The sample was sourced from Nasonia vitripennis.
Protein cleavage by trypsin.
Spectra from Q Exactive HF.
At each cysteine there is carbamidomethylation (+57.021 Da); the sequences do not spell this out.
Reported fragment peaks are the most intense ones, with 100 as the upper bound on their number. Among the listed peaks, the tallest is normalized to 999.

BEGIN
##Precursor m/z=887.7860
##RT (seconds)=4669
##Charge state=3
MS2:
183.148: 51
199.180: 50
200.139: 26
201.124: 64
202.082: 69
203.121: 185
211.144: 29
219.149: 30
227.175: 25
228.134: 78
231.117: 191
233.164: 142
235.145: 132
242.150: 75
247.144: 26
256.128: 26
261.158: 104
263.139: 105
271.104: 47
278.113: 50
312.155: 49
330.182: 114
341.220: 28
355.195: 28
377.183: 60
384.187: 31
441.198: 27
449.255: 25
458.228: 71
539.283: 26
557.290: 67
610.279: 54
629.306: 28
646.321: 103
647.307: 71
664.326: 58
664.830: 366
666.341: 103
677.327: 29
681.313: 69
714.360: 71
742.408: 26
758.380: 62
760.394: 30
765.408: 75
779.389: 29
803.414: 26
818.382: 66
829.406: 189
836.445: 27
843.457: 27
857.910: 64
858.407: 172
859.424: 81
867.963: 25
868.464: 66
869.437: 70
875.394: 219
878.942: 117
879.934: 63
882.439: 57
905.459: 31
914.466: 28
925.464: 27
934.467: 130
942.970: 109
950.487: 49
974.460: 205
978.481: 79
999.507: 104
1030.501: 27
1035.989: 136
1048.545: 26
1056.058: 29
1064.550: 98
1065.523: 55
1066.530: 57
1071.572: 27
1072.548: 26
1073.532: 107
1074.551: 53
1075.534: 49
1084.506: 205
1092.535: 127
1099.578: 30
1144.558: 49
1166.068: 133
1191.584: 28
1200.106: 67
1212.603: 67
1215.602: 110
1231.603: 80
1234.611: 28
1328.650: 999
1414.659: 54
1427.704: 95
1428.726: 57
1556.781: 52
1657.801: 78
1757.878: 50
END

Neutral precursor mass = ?
The value is 2660.336 Da, the product of (m/z − 1.00728) and 3.

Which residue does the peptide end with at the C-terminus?
Arginine [R].

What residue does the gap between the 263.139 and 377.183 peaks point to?
The two peaks differ by 114.044; this matches asparagine (N), residue mass 114.043.

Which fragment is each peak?
y4 at 610.28, y5 +A at 681.31, y6 +H at 818.38, y7 +G at 875.39, y8 +V at 974.46, y9 +V at 1073.53, y10 +A at 1144.56, y11 +S at 1231.60, y12 +P at 1328.65, y12^2+ at 664.83, y13 +V at 1427.70, y13^2+ at 714.36, y14 +E at 1556.78, y15 +T at 1657.80, y15^2+ at 829.41, y16^2+ +V at 878.94, y17^2+ +Q at 942.97, y18^2+ +I at 999.51, y19^2+ +L at 1056.06, y20^2+ +S at 1099.58, y22^2+ +NS at 1200.11, b2 +VY at 263.14, b3 +N at 377.18, b6 +SSL at 664.33, b8 +IQ at 905.46, b11 +VTE at 1234.61, y17-NH3^2+ at 934.47, y22-NH3^2+ at 1191.58, b6-H2O at 646.32, b6-NH3 at 647.31, b7-NH3 at 760.39, a2 at 235.15, int. LI-CO at 199.18, int. QV-CO at 200.14, int. SL at 201.12, int. NS at 202.08, int. LI at 227.18, int. QV at 228.13, int. IQ at 242.15, int. PSA at 256.13, int. YN at 278.11, int. IQV at 341.22, int. VPSA at 355.20

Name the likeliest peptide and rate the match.
VYNSSLIQVTEVPSAVVGHACQFR (99%)

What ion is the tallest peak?
The identity of the m/z 1328.650 peak is y12: the last 12 residues (PSAVVGHACQFR), charge 1+.

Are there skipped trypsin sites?
None present.

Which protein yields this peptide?
Calponin-homology (CH) domain-containing protein (A0A7M7QX94), residues 1214 to 1237; number of other genes with the same peptide: 2.

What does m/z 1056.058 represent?
The signal at m/z 1056.058 is annotated y19^2+: the last 19 residues (LIQVTEVPSAVVGHACQFR), charge 2+.